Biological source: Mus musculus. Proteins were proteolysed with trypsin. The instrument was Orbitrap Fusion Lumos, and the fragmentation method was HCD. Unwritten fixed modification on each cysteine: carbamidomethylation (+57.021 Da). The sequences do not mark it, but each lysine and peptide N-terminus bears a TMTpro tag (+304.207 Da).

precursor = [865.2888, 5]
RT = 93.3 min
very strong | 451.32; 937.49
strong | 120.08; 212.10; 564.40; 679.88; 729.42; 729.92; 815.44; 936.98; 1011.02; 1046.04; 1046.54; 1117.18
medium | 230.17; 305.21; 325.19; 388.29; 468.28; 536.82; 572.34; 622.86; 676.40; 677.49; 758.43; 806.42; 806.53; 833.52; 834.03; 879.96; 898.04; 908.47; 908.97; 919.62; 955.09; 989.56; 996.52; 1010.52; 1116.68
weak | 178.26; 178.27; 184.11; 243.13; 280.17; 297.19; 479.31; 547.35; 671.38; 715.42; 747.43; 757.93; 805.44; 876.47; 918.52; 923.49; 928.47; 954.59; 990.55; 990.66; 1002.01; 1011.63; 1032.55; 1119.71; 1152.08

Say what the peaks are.
451.32 = y1 +K | 564.40 = y2 +L | 677.49 = y3 +L | 806.53 = y4 +E | 919.62 = y5 +L | 990.66 = y6 +A | 833.52 = y9++ +NKE | 898.04 = y10++ +E | 954.59 = y11++ +L | 1116.68 = y14++ +PNI | 468.28 = b1 +Y | 479.31 = b3++ +GK | 536.82 = b4++ +D | 572.34 = b5++ +A | 622.86 = b6++ +T | 679.88 = b7++ +N | 729.42 = b8++ +V | 757.93 = b9++ +G | 815.44 = b10++ +D | 879.96 = b11++ +E | 908.47 = b12++ +G | 936.98 = b13++ +G | 1010.52 = b14++ +F | 1046.04 = b15++ +A | 671.38 = b7-NH3++ | 928.47 = b13-NH3++ | 1002.01 = b14-NH3++ | 184.11 = int. PN-CO | 212.10 = int. PN | 243.13 = int. LE | 325.19 = int. PNI | 547.35 = int. NK | 676.40 = int. ENK | 747.43 = int. NKEA | 805.44 = int. ENKE | 120.08 = immonium F | 305.21 = cleaved tag | 729.92 = b8++ M+1 | 758.43 = b9++ M+1 | 834.03 = y9++ M+1 | 908.97 = b12++ M+1 | 937.49 = b13++ M+1 | 955.09 = y11++ M+1 | 1011.02 = b14++ M+1 | 1046.54 = b15++ M+1 | 1117.18 = y14++ M+1

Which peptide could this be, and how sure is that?
YGKDATNVGDEGGFAPNILENKEALELLK
Probability correct: 99%